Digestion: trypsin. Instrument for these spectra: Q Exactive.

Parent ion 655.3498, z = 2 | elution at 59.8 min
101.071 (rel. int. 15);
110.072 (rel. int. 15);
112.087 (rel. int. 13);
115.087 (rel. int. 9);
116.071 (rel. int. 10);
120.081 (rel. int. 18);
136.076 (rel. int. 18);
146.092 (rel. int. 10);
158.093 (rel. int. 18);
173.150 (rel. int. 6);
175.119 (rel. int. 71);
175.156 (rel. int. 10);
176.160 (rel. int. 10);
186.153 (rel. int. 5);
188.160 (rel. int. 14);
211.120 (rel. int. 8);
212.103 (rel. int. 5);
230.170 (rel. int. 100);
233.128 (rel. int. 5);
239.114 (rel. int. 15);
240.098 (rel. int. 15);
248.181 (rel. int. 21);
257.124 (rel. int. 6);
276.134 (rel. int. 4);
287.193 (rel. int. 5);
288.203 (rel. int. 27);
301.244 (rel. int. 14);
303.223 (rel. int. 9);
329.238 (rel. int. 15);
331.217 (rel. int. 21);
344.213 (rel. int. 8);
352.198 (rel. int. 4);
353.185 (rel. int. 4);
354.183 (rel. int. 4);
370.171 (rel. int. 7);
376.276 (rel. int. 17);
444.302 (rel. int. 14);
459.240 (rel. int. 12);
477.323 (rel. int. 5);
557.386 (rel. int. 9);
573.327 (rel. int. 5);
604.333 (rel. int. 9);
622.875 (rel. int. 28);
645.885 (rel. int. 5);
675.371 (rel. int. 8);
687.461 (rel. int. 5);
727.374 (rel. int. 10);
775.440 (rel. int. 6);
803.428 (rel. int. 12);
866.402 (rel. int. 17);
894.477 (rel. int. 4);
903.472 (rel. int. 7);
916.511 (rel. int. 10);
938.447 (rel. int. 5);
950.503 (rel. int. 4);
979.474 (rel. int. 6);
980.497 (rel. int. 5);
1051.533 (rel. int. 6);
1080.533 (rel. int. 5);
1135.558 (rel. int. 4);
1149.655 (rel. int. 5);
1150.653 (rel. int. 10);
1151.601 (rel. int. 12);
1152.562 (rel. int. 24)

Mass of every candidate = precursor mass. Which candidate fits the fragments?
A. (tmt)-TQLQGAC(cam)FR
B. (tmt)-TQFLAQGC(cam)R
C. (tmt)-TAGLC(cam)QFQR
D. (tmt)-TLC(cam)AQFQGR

Answer: D
Compare the matched b and y ions: 4 for A, 4 for B, 4 for C and 9 for D.

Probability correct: 99%
Ion assignments: imm. Q (101.071), imm. R-NH3 (112.087), imm. F (120.081), y1-NH3 (158.093), y1 (175.119), intact tag (230.170), a1 (303.223), b1 (331.217), b2 (444.302), b3 (604.333), b4 (675.371), b5 (803.428), y7 (866.402), b6 (950.503), y8 (979.474)